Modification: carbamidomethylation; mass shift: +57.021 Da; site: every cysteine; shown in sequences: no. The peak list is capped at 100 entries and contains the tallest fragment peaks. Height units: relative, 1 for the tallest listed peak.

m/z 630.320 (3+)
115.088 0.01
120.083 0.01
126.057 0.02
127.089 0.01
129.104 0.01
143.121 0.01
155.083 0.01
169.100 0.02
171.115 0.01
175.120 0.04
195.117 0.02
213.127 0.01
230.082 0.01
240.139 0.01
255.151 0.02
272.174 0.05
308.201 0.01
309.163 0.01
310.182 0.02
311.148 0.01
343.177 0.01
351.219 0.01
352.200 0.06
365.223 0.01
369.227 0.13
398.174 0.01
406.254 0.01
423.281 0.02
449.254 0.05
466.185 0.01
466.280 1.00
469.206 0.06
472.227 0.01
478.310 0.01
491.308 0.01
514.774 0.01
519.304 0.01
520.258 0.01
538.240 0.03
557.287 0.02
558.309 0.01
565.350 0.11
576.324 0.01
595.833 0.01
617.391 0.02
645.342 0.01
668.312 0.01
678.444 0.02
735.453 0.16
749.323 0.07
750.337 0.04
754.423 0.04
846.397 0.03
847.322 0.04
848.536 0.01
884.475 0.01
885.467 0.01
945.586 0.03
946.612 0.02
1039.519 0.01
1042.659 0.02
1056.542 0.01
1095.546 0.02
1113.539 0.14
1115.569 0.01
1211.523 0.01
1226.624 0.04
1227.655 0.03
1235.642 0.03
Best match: GGDPAAS(+79.97)PGGPPLGLVPPPR, probability 0.99
Modifications: phosphorylation on S7; Chemical formula: C81H130N23O27P; Explained intensity: 76%; Cleavages seen: 13 of 19; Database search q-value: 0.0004; Source protein: Hypermethylated in cancer 1 protein (Hic1, Q9R1Y5); Position in protein: 360-379; Neutral mass: 1887.938 Da; Order taken from the database: G1-D3, P4-A5, S7-G10
Fragment ions: y1 = 175.120, y2 = 272.174, y3 = 369.227, y4 = 466.280, y5 = 565.350, y6 = 678.444, y7 = 735.453, y8 = 848.536, y9 = 945.586, y10 = 1042.659, b3 = 230.082, b5 = 398.174, b6 = 469.206, b14 = 1211.523, y2-NH3 = 255.151, y3-H2O = 351.219, y3-NH3 = 352.200, y4-NH3 = 449.254, b7-H3PO4 = 538.240, b10-H3PO4 = 749.323, b14-H3PO4 = 1113.539, b15-H3PO4 = 1226.624, internal-PG-CO = 127.089, internal-PG = 155.083, internal-LG = 171.115, internal-PPL = 308.201, internal-GPPL = 365.223

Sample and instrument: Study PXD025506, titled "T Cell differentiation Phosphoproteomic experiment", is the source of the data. The sample under study is from Mus musculus. Experimental condition: strain: D10.G4.1 T cell line; material: CD4+ T cells; time: 10 min; medium: RPMI 1640 with 10% fetal bovine serum and IL-2; extract: Fe-NTA phosphopeptide enrichment of tryptic digest. The digestion used trypsin. Instrument | Q Exactive HF.